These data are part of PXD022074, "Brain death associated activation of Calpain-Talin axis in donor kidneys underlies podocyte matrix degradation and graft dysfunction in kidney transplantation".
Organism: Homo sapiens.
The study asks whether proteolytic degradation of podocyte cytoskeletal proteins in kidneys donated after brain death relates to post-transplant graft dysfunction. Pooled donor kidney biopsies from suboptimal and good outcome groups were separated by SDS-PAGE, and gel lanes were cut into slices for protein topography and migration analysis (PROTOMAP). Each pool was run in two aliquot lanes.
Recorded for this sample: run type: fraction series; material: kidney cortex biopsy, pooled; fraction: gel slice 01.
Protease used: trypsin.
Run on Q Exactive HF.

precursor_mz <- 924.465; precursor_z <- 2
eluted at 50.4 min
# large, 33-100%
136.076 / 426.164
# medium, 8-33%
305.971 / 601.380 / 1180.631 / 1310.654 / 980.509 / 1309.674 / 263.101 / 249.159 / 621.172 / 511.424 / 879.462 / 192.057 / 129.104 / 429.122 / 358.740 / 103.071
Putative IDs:
1) FDYIETVTYDGIQRK 0.99
Modified residues: none; Molecular formula: C84H126N20O27; Calculated monoisotopic mass: 1846.9101 Da; Intensity explained: 65%; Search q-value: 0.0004; Protein: Low-density lipoprotein receptor-related protein 2 (LRP2, P98164); Residues: 578-592
Annotated peaks:
m/z 601.38: y5
m/z 879.46: y7
m/z 980.51: y8
m/z 1180.63: y10
m/z 1309.67: y11
m/z 263.10: b2
m/z 426.16: b3
m/z 136.08: Imm-Y